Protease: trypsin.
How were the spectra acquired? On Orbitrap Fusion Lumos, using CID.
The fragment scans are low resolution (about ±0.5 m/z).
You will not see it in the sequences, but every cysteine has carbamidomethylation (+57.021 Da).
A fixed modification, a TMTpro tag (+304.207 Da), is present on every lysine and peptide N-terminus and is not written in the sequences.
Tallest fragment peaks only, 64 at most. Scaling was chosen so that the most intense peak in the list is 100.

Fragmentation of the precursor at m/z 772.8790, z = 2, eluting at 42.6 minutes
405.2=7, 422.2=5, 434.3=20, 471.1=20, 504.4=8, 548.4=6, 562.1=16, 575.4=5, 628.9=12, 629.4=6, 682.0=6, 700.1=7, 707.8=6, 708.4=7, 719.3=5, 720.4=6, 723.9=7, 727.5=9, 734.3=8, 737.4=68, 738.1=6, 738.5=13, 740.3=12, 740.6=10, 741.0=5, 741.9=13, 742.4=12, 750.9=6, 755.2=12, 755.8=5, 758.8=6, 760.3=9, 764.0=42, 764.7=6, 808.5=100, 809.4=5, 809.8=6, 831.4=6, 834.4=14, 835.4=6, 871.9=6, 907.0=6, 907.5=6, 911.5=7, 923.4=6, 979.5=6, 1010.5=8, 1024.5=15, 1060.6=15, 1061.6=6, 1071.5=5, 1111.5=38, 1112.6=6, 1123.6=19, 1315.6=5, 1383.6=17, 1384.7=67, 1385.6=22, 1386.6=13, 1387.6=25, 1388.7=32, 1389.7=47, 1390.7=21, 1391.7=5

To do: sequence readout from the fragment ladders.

Precursor m/z 772.8790 at 2+ works out to 1543.743 Da neutral mass.

In the y series, reading runs from the C-terminus and begins at water plus a proton (19.018):
y ion 422.2: +403.2 = a stretch that the mass alone does not identify
y ion 808.5: +386.3 = a stretch that the mass alone does not identify
y ion 923.4: +114.9 = D
y ion 1010.5: +87.1 = S
y ion 1111.5: +101.0 = T
Mass difference, last y ion to MH+: 433.3 = E with the terminal +304.21

b fragments, read from the N-terminus, starting with one proton (1.007):
b1 434.3: +433.3 = E with the terminal +304.21
b ion 737.4: +303.1 = a mass that would fit F + R, or M(+15.99) + R
b ion 911.5: +174.1 = a gap consistent with S + S
b ion 1024.5: +113.0 = L/I
b ion 1123.6: +99.1 = V
Whole peptide (MH+, less water) minus the last b ion: 403.1 = a stretch that the mass alone does not identify

These singly charged ions give only part of the sequence: ETSD<174.1>LV<403.2>. Read L as L or I.

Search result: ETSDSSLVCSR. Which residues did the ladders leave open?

174.1 Da is SS, whose residues add up to 174.064.
403.2 Da is C[Carbamidomethyl]SR, whose residues add up to 403.164.
Calculated mass 1543.747 Da; observed 1543.743 Da.

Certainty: 0.99
Identified fragments:
ion	m/z
y7	808.5
b4	737.4
parent-H2O++	764.0
y10	1111.5
b1	434.3
b8	1123.6
b7	1024.5
y9	1010.5
y3-NH3	405.2
b6	911.5
y10 iso1	1112.6
y8	923.4
y7 iso1	809.4
y3	422.2
b4-H2O	719.3